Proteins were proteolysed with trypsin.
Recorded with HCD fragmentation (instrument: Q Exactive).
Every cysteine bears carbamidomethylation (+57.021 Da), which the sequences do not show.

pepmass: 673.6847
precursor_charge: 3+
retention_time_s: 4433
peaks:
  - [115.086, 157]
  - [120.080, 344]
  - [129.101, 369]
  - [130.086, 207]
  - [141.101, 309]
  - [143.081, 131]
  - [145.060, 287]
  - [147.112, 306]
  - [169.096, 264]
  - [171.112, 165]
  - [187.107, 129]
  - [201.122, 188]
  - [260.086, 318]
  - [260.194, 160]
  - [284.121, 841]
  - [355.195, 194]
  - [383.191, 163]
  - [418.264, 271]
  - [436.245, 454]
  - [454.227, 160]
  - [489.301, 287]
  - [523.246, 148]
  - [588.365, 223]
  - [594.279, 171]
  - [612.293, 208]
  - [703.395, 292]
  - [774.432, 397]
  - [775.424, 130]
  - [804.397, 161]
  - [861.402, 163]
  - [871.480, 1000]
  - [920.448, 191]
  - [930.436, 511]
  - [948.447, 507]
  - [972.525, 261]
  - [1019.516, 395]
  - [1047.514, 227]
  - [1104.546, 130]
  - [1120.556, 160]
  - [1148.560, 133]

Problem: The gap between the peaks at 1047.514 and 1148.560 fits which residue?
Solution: The gap equals 101.046 and corresponds to threonine (T), which has a residue mass of 101.048.

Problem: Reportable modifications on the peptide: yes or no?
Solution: Negative.

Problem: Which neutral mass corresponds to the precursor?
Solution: Result 2018.032 Da; calc: (m/z − 1.00728) × 3.

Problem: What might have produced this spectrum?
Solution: {"SGDAGRLFGSVTPADVASAIK": 0.99}

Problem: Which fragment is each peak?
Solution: 120.080: imm. F | 129.101: y1-H2O | 130.086: y1-NH3 | 141.101: internal-PA-CO | 145.060: b2 | 147.112: y1 | 169.096: internal-PA | 171.112: internal-VA | 187.107: internal-SV | 201.122: y4-NH3++ | 260.086: b3 | 260.194: y2 | 284.121: internal-PAD | 383.191: internal-PADV | 418.264: y4 | 436.245: y9++ | 454.227: internal-PADVA | 489.301: y5 | 588.365: y6 | 703.395: y7 | 774.432: y8 | 804.397: b8 | 871.480: y9 | 920.448: a10 | 930.436: b10-H2O | 948.447: b10 | 972.525: y10 | 1019.516: a11 | 1047.514: b11 | 1148.560: b12

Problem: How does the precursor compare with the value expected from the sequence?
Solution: Error -5.4 ppm vs. calculated m/z 673.6884.